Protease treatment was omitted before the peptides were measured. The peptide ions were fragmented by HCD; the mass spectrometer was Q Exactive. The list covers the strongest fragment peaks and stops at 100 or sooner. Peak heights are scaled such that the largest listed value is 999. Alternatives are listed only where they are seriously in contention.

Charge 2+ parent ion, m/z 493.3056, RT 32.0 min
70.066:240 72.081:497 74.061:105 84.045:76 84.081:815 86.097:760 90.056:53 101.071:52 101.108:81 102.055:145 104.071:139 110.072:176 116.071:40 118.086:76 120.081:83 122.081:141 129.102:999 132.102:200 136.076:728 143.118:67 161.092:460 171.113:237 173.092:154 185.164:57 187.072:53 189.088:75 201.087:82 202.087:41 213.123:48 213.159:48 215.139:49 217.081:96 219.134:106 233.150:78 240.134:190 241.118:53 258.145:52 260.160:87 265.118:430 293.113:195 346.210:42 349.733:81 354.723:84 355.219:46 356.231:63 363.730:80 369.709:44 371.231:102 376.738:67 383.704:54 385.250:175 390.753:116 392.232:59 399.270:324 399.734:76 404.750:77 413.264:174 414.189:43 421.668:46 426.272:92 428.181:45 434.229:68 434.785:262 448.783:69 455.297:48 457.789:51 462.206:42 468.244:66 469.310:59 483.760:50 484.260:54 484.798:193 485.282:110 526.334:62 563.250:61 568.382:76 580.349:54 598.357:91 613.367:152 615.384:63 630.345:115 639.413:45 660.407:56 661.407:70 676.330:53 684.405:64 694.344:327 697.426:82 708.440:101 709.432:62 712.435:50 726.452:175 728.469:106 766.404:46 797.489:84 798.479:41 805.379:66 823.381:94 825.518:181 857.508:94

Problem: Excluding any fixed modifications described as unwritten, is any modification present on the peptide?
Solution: No modification to report.

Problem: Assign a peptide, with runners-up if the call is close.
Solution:
  KEINKIVAA - secure, 99%

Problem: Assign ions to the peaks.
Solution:
72.081 → imm V
84.045 → imm E-H2O
84.081 → imm K-NH3
86.097 → imm L/I
90.056 → y1
101.108 → a1
102.055 → imm E
161.092 → y2
240.134 → b2-H2O
241.118 → b2-NH3
258.145 → b2
260.160 → y3
354.723 → b6-H2O++
355.219 → b6-NH3++
356.231 → INK internal
363.730 → b6++
371.231 → b3
404.750 → b7-NH3++
413.264 → b7++
448.783 → b8++
455.297 → NKIV internal
468.244 → b4-NH3
469.310 → INKI internal
484.798 → precursor-NH3++
598.357 → y6-NH3
613.367 → b5
615.384 → y6
708.440 → b6-H2O
709.432 → b6-NH3
726.452 → b6
728.469 → y7
825.518 → b7
857.508 → y8

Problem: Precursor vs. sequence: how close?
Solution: m/z (calc) = 493.3057; error = -0.1 ppm.